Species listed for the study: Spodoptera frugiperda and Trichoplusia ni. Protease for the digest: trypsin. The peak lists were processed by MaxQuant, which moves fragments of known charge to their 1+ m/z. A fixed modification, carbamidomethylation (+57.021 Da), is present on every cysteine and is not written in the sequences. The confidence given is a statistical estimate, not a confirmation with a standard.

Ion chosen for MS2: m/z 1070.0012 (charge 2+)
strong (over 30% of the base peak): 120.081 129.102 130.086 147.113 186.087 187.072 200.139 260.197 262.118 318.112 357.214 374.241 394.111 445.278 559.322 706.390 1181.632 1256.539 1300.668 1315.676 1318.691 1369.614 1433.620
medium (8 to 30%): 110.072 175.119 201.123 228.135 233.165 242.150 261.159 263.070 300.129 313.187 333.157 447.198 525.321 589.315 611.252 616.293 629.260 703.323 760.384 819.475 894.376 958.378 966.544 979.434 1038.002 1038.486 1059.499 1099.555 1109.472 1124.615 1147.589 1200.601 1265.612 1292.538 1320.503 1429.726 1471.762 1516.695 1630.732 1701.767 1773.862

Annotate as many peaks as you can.
y1 +K 147.113, y2 +I 260.197, y3 +N 374.241, y4 +A 445.278, y5 +N 559.322, y6 +F 706.390, y7 +L 819.475, y8 +F 966.544, y10 +SA 1124.615, y11 +G 1181.632, y12 +H 1318.691, b2 +GE 187.072, b3 +M 318.112, b8 958.378, b13 1433.620, y1-H2O 129.102, y1-NH3 130.086, y3-NH3 357.214, y13-NH3 1429.726, b6-CH4SO 629.260, b8-CH4SO 894.376, b11-CH4SO 1109.472, b12-CH4SO 1256.539, b13-CH4SO 1369.614, b14-CH4SO 1516.695, b15-CH4SO 1630.732, b16-CH4SO 1701.767, precursor-CH4SO 2+ 1038.002, internal-NA 186.087, internal-NI-CO 200.139, internal-NI 228.135, internal-FL-CO 233.165, internal-LQ 242.150, internal-FL 261.159, internal-FN 262.118, internal-M[Oxidation]D 263.070, internal-NAN 300.129, internal-FNA 333.157, internal-MM[Oxidation]D 394.111, internal-FNAN 447.198, H immonium 110.072, F immonium 120.081

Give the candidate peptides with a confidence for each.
{"GEMM[Oxidation]DLQHGSAFLFNANIK": "95%"}

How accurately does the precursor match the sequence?
Using the theoretical m/z of 1070.0035, one obtains an error of -2.2 ppm.

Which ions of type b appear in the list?
b2, b3, b8 and b13.